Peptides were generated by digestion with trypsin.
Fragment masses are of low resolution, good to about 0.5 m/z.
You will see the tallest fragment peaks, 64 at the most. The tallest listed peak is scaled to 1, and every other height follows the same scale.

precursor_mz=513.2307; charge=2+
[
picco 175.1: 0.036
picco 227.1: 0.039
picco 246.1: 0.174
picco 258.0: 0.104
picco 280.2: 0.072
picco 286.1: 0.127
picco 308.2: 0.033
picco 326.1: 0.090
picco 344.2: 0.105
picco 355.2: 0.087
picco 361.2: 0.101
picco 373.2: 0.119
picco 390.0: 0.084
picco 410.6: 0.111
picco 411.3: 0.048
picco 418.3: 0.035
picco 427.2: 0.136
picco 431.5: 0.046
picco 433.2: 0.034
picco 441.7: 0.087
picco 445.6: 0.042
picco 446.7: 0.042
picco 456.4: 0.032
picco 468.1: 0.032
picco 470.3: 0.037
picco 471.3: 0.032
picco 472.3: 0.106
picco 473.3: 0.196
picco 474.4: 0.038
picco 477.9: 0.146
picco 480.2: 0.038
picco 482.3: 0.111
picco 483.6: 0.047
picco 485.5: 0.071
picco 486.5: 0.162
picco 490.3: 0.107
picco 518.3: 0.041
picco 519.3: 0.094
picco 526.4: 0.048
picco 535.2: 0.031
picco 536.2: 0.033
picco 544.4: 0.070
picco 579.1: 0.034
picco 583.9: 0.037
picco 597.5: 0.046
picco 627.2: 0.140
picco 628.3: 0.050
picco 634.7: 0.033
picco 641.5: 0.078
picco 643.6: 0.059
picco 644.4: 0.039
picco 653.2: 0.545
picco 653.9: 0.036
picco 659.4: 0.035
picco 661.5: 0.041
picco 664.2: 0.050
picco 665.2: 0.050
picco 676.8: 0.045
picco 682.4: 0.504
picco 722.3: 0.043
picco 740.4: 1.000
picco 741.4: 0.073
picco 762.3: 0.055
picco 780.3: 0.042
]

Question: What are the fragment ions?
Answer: 175.1 [y1], 246.1 [y2], 361.2 [y3], 490.3 [y4], 653.2 [y5], 740.4 [y6], 427.2 [y7 2+], 286.1 [b3], 373.2 [b4], 536.2 [b5], 780.3 [b7], 344.2 [y3-NH3], 473.3 [y4-NH3], 722.3 [y6-H2O], 355.2 [b4-H2O], 518.3 [b5-H2O], 762.3 [b7-H2O], 258.0 [a3], 474.4 [y4-NH3 iso1], 741.4 [y6 iso1]

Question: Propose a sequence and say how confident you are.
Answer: DGLSYEDAR
Probability correct: 0.99

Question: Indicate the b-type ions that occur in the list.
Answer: b3, b4, b5 and b7.

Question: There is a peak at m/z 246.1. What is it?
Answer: For m/z 246.1, the assignment is y2: the last 2 residues (AR), charge 1+.

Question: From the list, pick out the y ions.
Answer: y1, y2, y3, y4, y5, y6 and y7.